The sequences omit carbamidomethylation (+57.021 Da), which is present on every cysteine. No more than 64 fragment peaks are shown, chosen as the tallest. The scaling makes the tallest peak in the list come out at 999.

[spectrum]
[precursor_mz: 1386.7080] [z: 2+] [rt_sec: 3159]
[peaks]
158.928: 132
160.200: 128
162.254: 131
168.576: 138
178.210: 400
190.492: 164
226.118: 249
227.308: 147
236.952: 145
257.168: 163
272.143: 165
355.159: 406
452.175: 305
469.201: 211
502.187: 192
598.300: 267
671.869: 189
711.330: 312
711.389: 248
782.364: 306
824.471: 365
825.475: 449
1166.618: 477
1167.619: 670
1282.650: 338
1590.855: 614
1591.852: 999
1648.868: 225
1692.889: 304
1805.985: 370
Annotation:
598.300 → y(5)
711.389 → y(6) +I
824.471 → y(7) +I
1166.618 → y(11)
1590.855 → y(15)
469.201 → b(4)
711.330 → b(6) +LE
782.364 → b(7) +A
452.175 → b(4)-NH3
355.159 → PQE internal
1167.619 → y(11) iso1
1591.852 → y(15) iso1
Best candidate: NPQELEAWLTPLVDAGVDIIHASQR
P(correct): 90%
Not ruled out: none
PTMs: none | Calculated mass: 2771.4242 Da | Bonds covered: 8 of 24 | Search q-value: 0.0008 | Source protein: Predicted NADH:flavin oxidoreductase/NADH oxidase (Fjoh_3385, A5FEG6) | Position in protein: 239-263 | Organism: Flavobacterium johnsoniae | Precursor neutral mass: 2771.401 Da

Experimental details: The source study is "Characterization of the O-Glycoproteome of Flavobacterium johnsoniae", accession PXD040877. The sample is from Flavobacterium johnsoniae UW101. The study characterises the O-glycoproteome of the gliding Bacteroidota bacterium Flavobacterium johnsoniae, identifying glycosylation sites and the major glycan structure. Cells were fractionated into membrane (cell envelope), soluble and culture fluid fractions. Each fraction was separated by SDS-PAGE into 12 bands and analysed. Cells fractionated into membrane, soluble and culture fluid; SDS-PAGE, 12 gel bands excised, in-gel trypsin digestion; label-free LC-MS/MS on Orbitrap Fusion Lumos. Sample details: strain: UW101; material: soluble fraction; extract: SDS-PAGE gel bands, trypsin digest. Peptides were produced with trypsin as the protease. For these measurements the instrument was Orbitrap Fusion Lumos.